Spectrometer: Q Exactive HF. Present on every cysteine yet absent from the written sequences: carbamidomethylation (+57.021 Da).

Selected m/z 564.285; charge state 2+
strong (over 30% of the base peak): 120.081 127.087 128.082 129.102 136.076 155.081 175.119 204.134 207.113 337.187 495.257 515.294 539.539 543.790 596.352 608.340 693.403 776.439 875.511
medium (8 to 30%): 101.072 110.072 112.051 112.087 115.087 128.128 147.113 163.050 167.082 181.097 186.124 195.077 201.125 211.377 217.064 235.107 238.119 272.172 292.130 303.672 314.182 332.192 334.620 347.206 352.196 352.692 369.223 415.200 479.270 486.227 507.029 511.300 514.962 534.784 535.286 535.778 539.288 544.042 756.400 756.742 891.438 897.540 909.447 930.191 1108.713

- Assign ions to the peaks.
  [(112.09, "Imm-R-NH3"), (127.09, "a2"), (155.08, "b2"), (175.12, "y1"), (272.17, "y2"), (337.19, "b4-H3PO4"), (347.21, "y7++"), (352.20, "y3-NH3"), (369.22, "y3"), (515.29, "prec-H3PO4++"), (535.78, "y10++"), (596.35, "y6"), (693.40, "y7"), (776.44, "y8-H3PO4"), (875.51, "y9-H3PO4")]

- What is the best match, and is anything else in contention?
  GPVT(ph)PGGLPPR (prob. 0.99)

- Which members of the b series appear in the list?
  b2.

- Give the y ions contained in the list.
  y1, y2, y3, y6, y7 and y10.

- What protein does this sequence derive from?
  Cleavage stimulation factor subunit 2 tau variant (CSTF2T, Q9H0L4), residues 317 to 327.

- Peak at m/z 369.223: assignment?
  At m/z 369.223 the ion is y3, which denotes the last 3 residues (PPR), charge 1+.